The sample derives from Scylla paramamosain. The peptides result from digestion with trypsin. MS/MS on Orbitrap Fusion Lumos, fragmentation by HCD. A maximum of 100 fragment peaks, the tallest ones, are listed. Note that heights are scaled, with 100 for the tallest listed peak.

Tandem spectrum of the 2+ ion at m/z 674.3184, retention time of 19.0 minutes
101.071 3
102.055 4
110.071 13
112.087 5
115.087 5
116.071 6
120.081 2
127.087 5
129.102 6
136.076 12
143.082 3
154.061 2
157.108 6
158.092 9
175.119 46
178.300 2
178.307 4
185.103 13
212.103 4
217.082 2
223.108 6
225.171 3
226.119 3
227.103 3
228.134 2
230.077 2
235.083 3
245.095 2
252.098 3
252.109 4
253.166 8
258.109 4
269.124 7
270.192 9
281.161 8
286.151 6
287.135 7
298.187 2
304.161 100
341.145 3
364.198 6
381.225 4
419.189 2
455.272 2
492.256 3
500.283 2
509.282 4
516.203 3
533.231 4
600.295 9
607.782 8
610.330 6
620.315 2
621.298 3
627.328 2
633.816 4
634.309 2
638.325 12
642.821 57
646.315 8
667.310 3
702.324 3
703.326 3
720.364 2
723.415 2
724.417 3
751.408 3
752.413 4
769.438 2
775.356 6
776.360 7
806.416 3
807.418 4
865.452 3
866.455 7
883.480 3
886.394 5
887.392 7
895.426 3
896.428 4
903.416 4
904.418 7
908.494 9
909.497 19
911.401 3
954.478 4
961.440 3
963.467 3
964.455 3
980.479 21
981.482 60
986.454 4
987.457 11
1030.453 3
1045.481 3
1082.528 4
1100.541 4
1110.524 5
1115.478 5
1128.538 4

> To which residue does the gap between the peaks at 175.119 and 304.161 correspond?
The distance between the peaks is 129.042, which fits the residue mass of glutamate (E), 129.043.

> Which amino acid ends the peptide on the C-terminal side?
Arginine, symbol R.

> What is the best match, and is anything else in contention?
[Formyl]-RLM[Oxidation]QELNDER
Probability correct: 90%

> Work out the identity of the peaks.
101.071 (imm. Q); 102.055 (imm. E); 112.087 (imm. R-NH3); 157.108 (a(1)); 158.092 (y(1)-NH3); 175.119 (y(1)); 185.103 (b(1)); 270.192 (a(2)); 281.161 (b(2)-NH3); 286.151 (y(2)-H2O); 287.135 (y(2)-NH3); 298.187 (b(2)); 304.161 (y(2)); 381.225 (b(3)-CH4SO); 419.189 (y(3)); 509.282 (b(4)-CH4SO); 516.203 (y(4)-NH3); 533.231 (y(4)); 638.325 (b(5)-CH4SO); 646.315 (y(5)); 702.324 (b(5)); 751.408 (b(6)-CH4SO); 775.356 (y(6)); 865.452 (b(7)-CH4SO); 886.394 (y(7)-NH3); 903.416 (y(7)); 980.479 (b(8)-CH4SO); 986.454 (y(8)-CH4SO)